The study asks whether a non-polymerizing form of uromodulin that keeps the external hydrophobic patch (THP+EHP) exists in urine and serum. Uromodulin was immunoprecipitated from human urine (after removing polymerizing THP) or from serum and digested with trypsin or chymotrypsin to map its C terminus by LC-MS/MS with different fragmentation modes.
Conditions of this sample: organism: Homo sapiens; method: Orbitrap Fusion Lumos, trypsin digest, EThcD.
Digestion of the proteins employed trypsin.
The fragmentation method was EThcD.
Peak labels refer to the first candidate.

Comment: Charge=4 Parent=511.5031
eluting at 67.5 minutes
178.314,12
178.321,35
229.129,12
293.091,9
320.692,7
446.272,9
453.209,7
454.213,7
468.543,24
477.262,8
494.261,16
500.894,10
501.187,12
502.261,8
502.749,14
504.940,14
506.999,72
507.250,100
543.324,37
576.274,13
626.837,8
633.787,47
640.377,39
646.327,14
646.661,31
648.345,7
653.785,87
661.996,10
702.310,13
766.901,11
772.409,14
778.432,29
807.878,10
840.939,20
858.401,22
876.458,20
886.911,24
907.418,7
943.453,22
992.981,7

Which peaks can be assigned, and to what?
y4 (446.272) | y5 +P (543.324) | y6 +P (640.377) | y6²⁺ (320.692) | y12²⁺ (626.837) | z8 (778.432) | z15²⁺ (772.409) | z16²⁺ +H (840.939) | z17²⁺ +A (876.458) | b12²⁺ (653.785) | b13²⁺ +P (702.310) | b13³⁺ (468.543) | b14³⁺ +P (500.894) | c2 +C(+57.02)D (293.091) | c4 +AH (501.187) | c8 (907.418) | c8²⁺ (454.213) | c10²⁺ +FP (576.274) | c11²⁺ +D (633.787) | c15²⁺ (807.878) | c16²⁺ +T (858.401) | c17²⁺ +G (886.911) | c18²⁺ +L (943.453) | prec-H2O⁴⁺ (506.999) | prec-NH3⁴⁺ (507.250)

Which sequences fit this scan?
C(+57.02)DAHLGHVFPDGPPPTGLR, probability 0.99

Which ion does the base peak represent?
m/z 507.250 = prec-NH3⁴⁺; the whole peptide after loss of ammonia.

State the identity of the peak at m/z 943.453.
The signal at m/z 943.453 is annotated c18²⁺: the first 18 residues (CDAHLGHVFPDGPPPTGL), charge 2+.